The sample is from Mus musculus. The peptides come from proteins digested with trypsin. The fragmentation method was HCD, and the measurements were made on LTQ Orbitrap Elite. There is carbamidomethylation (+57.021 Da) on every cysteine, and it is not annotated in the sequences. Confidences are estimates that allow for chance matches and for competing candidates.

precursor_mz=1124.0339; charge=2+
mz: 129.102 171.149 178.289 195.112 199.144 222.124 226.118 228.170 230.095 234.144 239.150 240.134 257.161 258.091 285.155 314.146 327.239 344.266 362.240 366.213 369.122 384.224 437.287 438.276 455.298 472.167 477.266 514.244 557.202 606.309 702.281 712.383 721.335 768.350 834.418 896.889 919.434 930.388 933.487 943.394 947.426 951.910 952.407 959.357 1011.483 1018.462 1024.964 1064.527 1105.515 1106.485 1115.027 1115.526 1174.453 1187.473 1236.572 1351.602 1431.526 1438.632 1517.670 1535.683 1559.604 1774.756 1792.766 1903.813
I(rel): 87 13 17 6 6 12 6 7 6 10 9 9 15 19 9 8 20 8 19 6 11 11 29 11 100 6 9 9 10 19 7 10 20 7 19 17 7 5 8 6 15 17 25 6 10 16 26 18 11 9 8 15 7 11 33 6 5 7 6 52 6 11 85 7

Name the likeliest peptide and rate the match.
VVKQPCPSDGDMVIDEDKSK (confidence 0.99)

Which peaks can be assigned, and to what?
- 129.10: y1-H2O
- 171.15: a2
- 199.14: b2
- 226.12: int(QP)
- 228.17: int(VK)
- 230.10: int(PC-CO)
- 234.14: y2
- 257.16: int(KQ)
- 258.09: int(PC)
- 327.24: b3
- 362.24: y3
- 437.29: b4-H2O
- 438.28: b4-NH3
- 455.30: b4
- 472.17: int(PSDGD)
- 477.27: y4
- 514.24: int(KQPC)
- 557.20: int(PCPSD)
- 606.31: y5
- 712.38: b6
- 721.34: y6
- 768.35: y14++
- 834.42: y7
- 896.89: y16++
- 933.49: y8
- 951.91: y17-H2O++
- 952.41: y17-NH3++
- 1011.48: b9
- 1024.96: y18++
- 1064.53: y9
- 1115.03: precursor-H2O++
- 1115.53: precursor-NH3++
- 1236.57: y11
- 1351.60: y12
- 1438.63: y13
- 1517.67: y14-H2O
- 1535.68: y14
- 1774.76: y16-H2O
- 1792.77: y16
- 1903.81: y17-NH3

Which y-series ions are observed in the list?
y2, y3, y4, y5, y6, y7, y8, y9, y11, y12, y13, y14, y16 and y18.

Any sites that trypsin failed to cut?
2, on the C-terminal side of K3 and K18.

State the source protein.
PC4 and SFRS1-interacting protein (Psip1, Q99JF8), residues 198 to 217.

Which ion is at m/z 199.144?
The ion observed at m/z 199.144 is b2. It represents the first 2 residues (VV), charge 1+.